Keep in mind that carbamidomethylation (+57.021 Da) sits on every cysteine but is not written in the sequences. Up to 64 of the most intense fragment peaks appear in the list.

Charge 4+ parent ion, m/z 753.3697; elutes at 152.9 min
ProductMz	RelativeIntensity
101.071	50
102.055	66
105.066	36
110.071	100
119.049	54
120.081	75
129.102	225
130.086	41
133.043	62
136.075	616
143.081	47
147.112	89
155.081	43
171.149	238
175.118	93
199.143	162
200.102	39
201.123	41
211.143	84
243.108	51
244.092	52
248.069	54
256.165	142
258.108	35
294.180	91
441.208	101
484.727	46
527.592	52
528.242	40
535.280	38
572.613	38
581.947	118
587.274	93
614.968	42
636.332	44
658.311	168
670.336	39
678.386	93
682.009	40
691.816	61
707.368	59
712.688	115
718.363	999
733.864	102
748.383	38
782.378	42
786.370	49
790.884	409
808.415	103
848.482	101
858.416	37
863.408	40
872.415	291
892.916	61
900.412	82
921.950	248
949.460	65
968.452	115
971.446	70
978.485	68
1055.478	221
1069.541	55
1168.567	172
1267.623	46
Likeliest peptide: VVATNKN[Deamidated]GTHSVEQNYVLSCTANEVFK (fair, 65%) / VVATN[Deamidated]KNGTHSVEQNYVLSCTANEVFK (speculative, 10%)
Measured neutral mass: 3009.450 Da
Interpreted peaks (top candidate): y1 +K (147.112), y2 +F (294.180), y5 +NEV (636.332), y6 +A (707.368), y7 +T (808.415), y8 +C (968.452), y8^2 (484.727), y9 +S (1055.478), y9^2 (528.242), y10 +L (1168.567), y11 +V (1267.623), b2 +VV (199.143), b14^2 (733.864), b15^2 +N (790.884), b15^3 (527.592), b16^2 +Y (872.415), b16^3 (581.947), b17^2 +V (921.950), b17^3 (614.968), b18^2 +L (978.485), y1-18 (129.102), y1-17 (130.086), y15-17^2 (892.916), b15-17^2 (782.378), b16-18^2 (863.408), a2 (171.149), int LS (201.123), int QN (243.108), int NE (244.092), int SC (248.069), int EQ (258.108), imm(Q) (101.071), imm(E) (102.055), imm(H) (110.071), imm(F) (120.081), imm(C(cam)) (133.043), imm(Y) (136.075)

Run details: Sample source (organism): Brugia malayi. The sample: material: whole worms; time: adult male; treatment: PNGase F deglycosylation in 18O water; extract: total tryptic peptides (no enrichment). The protein sample was treated with trypsin for digestion. Instrument for these spectra: Q Exactive.